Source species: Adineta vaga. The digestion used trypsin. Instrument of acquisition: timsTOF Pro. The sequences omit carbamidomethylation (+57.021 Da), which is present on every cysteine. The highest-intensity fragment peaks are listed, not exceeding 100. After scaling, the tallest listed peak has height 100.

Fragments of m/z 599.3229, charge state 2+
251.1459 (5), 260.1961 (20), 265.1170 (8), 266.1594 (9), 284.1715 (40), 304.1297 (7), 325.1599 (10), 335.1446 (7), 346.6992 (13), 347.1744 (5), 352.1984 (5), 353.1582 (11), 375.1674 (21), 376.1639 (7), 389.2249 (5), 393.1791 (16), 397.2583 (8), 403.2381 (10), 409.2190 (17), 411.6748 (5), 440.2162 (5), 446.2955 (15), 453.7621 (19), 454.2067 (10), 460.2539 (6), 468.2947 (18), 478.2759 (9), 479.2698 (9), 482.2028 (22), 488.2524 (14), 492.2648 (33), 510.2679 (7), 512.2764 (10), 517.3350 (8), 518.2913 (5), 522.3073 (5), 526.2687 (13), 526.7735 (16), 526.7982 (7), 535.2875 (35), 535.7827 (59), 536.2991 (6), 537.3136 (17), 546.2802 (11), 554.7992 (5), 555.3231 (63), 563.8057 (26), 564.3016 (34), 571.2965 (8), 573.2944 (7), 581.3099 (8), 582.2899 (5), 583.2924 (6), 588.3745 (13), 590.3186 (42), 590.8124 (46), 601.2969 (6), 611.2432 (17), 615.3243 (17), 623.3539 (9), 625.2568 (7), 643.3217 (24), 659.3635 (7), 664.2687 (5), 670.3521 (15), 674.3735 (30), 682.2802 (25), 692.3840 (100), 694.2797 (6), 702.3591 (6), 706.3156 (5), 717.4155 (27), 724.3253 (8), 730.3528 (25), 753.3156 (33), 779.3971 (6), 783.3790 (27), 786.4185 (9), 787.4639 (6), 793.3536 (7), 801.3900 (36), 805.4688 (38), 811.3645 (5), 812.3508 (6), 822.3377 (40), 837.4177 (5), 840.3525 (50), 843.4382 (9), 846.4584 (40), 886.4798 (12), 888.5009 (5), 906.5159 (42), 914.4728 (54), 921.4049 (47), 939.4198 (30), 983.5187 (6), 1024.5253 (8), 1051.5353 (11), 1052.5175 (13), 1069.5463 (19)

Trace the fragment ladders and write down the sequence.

A neutral mass of 1196.631 Da follows from the precursor at m/z 599.3229 with charge 2+.

Beginning at water plus a proton (19.018), read the y ions from the C-terminus:
y2 284.1715: +265.1537 = maybe H + K; order not shown
y3 397.2583: +113.0868 = L/I
y4 468.2947: +71.0364 = A
y5 555.3231: +87.0284 = S
y6 692.3840: +137.0609 = H
y7 805.4688: +113.0848 = L/I
y8 906.5159: +101.0471 = T
Mass difference, last y ion to MH+: 291.12 = maybe Q + Y; order not shown

b ladder, starting at 1.007 for a proton, read from the N-terminus:
b ion 393.1791: +392.1718 = a gap, not read here
b ion 643.3217: +250.1426 = maybe H + L/I; order not shown
b ion 730.3528: +87.0311 = S
b ion 801.3900: +71.0372 = A
b ion 914.4728: +113.0828 = L/I
b ion 1051.5353: +137.0625 = H
Final b -> MH+ less water: 128.09 = K

Putting the steps together: <291.12>TLHSALHK. This is not a full sequence. Each L may be isoleucine.

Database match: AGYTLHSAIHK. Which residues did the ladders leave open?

The gap of 291.12 is AGY, calculated 291.122.
Total: 1196.630 Da calculated, 1196.631 Da from the precursor.

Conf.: secure
Peak identities: 692.3840 is y6, 555.3231 is y5, 914.4728 is b9, 590.8124 is precursor-NH3^2, 906.5159 is y8, 590.3186 is precursor-H2O^2, 284.1715 is y2, 805.4688 is y7, 801.3900 is b8, 535.2875 is y9^2, 674.3735 is y6-H2O, 783.3790 is b8-H2O, 563.8057 is y10^2, 730.3528 is b7, 643.3217 is b6, 375.1674 is b4-H2O, 453.7621 is y8^2, 468.2947 is y4, 537.3136 is y5-H2O, 615.3243 is a6, 409.2190 is int(LHSA), 393.1791 is b4, 526.7735 is y9-NH3^2, 488.2524 is b5-H2O, 346.6992 is y6^2, 526.2687 is b10^2, 886.4798 is a9, 1051.5353 is b10, 403.2381 is y7^2, 266.1594 is y2-H2O, 265.1170 is int(YT), 397.2583 is y3, 787.4639 is y7-H2O, 702.3591 is a7, 352.1984 is int(TLH), 888.5009 is y8-H2O, 554.7992 is y10-H2O^2